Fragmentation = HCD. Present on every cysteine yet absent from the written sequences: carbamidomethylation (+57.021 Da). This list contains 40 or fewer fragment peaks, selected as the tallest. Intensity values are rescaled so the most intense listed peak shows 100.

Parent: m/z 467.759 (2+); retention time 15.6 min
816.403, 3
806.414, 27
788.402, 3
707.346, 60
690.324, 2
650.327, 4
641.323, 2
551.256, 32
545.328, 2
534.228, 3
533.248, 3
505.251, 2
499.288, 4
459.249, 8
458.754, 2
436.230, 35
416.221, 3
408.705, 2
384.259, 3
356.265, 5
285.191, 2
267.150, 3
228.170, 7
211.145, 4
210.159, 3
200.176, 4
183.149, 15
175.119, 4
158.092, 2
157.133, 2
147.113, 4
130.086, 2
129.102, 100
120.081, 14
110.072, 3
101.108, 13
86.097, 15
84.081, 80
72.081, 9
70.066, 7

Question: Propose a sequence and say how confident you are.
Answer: KVGVN[+0.9840]GFGR [99%]

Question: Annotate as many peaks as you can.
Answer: 175.119 y1+ +R, 436.230 y4+ +GFG, 551.256 y5+ +N[+0.9840], 650.327 y6+ +V, 707.346 y7+ +G, 806.414 y8+ +V, 228.170 b2+ +KV, 285.191 b3+ +G, 384.259 b4+ +V, 499.288 b5+ +N[+0.9840], 158.092 y1-NH3+, 534.228 y5-NH3+, 690.324 y7-NH3+, 210.159 b2-H2O+, 211.145 b2-NH3+, 101.108 a1+, 200.176 a2+, 356.265 a4+, 458.754 precursor-H2O++, 459.249 precursor-NH3++, 72.081 V immonium, 84.081 K-NH3 immonium, 120.081 F immonium